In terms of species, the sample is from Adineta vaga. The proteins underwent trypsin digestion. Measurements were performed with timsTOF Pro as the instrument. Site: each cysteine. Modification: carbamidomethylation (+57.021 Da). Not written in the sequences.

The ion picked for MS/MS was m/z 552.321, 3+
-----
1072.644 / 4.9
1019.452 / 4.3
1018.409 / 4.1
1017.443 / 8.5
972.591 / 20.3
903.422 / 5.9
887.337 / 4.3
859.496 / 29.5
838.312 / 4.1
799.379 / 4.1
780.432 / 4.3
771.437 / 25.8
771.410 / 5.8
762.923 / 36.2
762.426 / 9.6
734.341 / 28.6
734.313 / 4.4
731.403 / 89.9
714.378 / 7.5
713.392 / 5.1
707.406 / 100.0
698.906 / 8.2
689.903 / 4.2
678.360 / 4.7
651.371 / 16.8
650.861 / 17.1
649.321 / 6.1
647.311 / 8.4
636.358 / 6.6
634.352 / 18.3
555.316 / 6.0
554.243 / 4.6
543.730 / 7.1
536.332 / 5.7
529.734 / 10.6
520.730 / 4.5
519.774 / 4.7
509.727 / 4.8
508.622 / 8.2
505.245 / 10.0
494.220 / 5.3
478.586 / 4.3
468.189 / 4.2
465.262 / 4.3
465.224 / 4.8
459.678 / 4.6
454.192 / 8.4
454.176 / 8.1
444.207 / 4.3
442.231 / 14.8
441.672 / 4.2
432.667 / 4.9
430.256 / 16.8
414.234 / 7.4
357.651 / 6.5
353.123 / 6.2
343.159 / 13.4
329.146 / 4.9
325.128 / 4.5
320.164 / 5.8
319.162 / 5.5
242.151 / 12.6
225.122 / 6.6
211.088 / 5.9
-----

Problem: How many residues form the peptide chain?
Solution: It has 14 residues.

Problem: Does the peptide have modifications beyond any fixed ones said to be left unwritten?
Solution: No modifications to list.

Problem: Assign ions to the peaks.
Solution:
634.352: y5
731.403: y6
859.496: y7
430.256: y7++
972.591: y8
536.332: y9++
650.861: y11++
707.406: y12++
771.437: y13++
242.151: b2
713.392: y6-H2O
714.378: y6-NH3
698.906: y12-NH3++
762.426: y13-H2O++
762.923: y13-NH3++
225.122: b2-NH3
329.146: internal-NDV
343.159: internal-LND
442.231: internal-LNDV

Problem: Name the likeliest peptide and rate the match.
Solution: LQLNDVIKPTTEKR
Est. probability: 99%
Other candidates: -